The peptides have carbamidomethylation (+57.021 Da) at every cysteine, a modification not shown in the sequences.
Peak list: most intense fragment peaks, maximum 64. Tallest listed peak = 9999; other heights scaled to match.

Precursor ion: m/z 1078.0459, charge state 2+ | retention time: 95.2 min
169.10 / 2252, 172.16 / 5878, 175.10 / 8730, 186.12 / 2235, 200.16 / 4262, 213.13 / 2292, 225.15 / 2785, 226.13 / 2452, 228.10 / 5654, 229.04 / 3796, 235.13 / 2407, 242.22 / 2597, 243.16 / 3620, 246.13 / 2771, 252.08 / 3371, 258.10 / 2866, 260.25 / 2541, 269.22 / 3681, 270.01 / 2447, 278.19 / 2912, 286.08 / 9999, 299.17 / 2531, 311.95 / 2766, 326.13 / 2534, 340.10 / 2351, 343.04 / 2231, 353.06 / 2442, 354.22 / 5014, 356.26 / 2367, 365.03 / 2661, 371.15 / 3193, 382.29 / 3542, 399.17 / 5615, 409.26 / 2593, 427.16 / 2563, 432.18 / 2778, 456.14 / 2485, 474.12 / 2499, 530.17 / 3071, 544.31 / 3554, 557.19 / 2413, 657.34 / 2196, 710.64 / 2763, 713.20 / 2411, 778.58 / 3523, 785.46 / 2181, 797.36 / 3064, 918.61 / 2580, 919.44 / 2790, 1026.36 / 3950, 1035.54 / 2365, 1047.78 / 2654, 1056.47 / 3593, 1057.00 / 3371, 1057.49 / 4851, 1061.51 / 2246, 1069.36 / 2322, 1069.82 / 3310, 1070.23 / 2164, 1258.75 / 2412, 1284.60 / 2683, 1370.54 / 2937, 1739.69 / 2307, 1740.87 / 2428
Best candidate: [Carbamyl]-QNLAQQERTEEQLANIAR (80%)
Neutral mass: 2154.077 Da
Peak labels: b1 172.16, y1 175.10, y2-H2O 228.10, y2 246.13, a2 258.10, b2 286.08, a3 371.15, b3 399.17, y4-NH3 456.14, y5 544.31, y6 657.34, y7 785.46, p-H2O^2+ 1069.36, p-NH3^2+ 1069.82, b11 1370.54

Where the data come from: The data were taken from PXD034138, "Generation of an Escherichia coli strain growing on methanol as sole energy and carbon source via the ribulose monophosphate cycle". Source species: Escherichia coli. Experimental condition: material: cells. Proteolytic enzyme: trypsin. Spectra were acquired on Orbitrap Fusion Lumos. Fragment masses are of low resolution, good to about 0.5 m/z.